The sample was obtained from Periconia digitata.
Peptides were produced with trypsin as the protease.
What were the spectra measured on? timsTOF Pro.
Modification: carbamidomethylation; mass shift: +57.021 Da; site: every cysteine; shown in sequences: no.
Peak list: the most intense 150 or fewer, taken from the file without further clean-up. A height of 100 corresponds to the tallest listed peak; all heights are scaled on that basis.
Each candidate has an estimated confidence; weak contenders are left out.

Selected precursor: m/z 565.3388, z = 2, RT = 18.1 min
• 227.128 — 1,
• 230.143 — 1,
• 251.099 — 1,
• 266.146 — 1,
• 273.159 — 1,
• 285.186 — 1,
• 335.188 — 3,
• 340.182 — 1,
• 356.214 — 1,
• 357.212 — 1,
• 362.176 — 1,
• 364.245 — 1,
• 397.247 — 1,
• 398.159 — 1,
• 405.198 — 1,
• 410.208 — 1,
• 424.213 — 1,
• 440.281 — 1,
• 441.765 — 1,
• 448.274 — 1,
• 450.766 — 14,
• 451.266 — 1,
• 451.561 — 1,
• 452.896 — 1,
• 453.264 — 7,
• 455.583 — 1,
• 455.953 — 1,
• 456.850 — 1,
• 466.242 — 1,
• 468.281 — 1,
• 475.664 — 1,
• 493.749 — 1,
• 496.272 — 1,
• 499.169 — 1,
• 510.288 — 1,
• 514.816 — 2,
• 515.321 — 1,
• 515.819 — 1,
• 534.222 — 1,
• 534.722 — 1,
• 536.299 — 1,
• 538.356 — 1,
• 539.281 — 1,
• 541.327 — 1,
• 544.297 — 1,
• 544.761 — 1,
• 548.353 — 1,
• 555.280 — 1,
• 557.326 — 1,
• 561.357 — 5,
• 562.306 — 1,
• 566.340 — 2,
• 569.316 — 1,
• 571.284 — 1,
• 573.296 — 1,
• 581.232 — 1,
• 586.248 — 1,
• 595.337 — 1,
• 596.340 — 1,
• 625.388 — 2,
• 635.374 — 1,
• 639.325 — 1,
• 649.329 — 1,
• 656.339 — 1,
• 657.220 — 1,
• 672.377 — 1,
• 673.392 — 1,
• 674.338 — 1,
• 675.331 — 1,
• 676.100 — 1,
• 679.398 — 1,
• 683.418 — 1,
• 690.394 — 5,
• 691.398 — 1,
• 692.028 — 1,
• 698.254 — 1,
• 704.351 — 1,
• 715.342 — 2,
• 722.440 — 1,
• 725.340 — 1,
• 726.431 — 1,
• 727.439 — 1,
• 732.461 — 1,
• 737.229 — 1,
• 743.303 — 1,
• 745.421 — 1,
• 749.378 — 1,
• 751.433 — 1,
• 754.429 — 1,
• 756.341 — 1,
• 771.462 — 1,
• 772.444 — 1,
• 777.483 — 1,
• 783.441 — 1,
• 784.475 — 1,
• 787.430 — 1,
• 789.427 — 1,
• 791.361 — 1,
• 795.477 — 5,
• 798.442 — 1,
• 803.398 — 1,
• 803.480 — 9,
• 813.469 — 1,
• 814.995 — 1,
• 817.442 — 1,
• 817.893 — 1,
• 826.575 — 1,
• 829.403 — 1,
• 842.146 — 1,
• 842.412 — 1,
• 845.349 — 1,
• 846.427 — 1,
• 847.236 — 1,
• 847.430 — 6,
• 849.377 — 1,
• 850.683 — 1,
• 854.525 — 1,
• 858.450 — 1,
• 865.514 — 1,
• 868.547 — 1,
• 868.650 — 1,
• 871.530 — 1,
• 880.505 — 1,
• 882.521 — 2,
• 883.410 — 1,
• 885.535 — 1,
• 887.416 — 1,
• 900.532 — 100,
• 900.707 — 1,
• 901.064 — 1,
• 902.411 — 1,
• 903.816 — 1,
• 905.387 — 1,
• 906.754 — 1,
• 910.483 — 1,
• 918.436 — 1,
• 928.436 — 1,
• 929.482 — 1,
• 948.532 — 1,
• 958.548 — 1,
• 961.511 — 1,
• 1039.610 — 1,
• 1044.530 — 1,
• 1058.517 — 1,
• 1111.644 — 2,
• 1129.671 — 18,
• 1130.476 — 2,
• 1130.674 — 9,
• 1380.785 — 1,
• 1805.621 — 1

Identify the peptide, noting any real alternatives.
TKPLELISTK (almost certain, 99%)

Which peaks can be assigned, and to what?
  335.188 y3
  448.274 y4
  561.357 y5
  690.394 y6
  803.480 y7
  900.532 y8
  450.766 y8(2+)
  514.816 y9(2+)
  440.281 b4
  569.316 b5
  795.477 b7
  882.521 b8
  441.765 b8(2+)
  672.377 y6-18
  777.483 b7-18
  541.327 a5
  854.525 a8
  1129.671 prec
  340.182 PLE internal
  356.214 LEL internal
  453.264 PLEL internal
  451.266 y8(2+) isotope
  515.321 y9(2+) isotope
  691.398 y6 isotope
  1130.674 prec isotope

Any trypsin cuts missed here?
Count: 0.

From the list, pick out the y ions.
y3, y4, y5, y6, y7, y8 and y9.